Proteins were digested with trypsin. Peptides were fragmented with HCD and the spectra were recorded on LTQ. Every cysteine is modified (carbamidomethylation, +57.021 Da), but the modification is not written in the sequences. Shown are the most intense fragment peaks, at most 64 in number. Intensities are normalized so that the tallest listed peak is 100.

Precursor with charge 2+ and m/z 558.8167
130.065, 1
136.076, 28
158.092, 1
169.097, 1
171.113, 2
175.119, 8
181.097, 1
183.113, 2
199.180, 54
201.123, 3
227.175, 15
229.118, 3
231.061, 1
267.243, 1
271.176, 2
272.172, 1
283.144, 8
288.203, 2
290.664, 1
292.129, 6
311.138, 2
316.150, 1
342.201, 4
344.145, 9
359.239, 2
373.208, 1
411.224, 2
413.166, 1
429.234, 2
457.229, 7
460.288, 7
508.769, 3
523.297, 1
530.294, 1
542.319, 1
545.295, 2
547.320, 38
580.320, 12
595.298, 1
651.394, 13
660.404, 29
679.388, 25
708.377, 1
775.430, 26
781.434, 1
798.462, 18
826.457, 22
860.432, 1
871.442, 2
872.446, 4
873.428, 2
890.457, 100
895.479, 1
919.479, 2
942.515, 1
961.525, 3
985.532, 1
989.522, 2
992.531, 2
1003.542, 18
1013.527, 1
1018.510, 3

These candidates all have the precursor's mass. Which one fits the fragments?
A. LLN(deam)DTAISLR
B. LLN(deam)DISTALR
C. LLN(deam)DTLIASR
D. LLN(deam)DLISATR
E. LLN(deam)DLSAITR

B

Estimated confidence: 99%
Peaks accounted for: 890.457 (y8); 199.180 (a2); 547.320 (y5); 660.404 (y6); 775.430 (y7); 1003.542 (y9); 227.175 (b2); 344.145 (internal LN(deam)D); 175.119 (y1); 457.229 (b4); 460.288 (y4); 872.446 (y8-18); 342.201 (b3); 201.123 (internal IS); 229.118 (internal LN(deam)); 183.113 (internal IS-18); 429.234 (a4); 271.176 (y2-17); 873.428 (y8-17); 359.239 (y3); 288.203 (y2); 158.092 (y1-17); 231.061 (internal N(deam)D); 316.150 (internal DIS); 530.294 (y5-17); 942.515 (b9); 985.532 (y9-18); 373.208 (internal ISTA)